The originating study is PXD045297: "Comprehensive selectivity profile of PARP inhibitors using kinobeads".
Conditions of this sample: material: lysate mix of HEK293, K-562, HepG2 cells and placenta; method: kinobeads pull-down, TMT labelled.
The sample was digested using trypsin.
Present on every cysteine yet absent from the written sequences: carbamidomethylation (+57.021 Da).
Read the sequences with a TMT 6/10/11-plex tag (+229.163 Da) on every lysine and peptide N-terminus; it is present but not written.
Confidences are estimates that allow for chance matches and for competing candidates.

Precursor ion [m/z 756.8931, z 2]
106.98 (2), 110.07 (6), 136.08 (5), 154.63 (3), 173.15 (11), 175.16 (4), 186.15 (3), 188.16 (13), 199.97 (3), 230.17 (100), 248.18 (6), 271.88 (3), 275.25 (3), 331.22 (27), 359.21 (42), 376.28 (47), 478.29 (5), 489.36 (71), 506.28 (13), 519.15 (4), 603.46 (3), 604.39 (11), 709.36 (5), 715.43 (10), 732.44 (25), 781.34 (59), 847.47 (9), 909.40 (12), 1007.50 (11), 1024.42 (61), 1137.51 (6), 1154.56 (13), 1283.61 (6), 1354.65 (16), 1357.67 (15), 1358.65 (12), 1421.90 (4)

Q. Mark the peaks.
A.
whole tag: 230.17
a(1): 331.22
b(1): 359.21
y(1): 376.28
a(2): 478.29
y(2): 489.36
b(2): 506.28
internal CDQD: 519.15
y(3): 604.39
y(4): 732.44
b(4): 781.34
y(5): 847.47
b(5): 909.40
y(6): 1007.50
b(6): 1024.42
b(7): 1137.51
y(7): 1154.56

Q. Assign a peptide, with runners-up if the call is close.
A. EFCDQDLK
How sure: 99%

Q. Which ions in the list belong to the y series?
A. y1, y2, y3, y4, y5, y6 and y7.

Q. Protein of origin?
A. Cyclin-dependent kinase 5 (CDK5, Q00535), residues 81 to 88.

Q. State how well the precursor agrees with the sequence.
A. Error +1.4 ppm vs. calculated m/z 756.8921.

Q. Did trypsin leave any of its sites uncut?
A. No missed sites.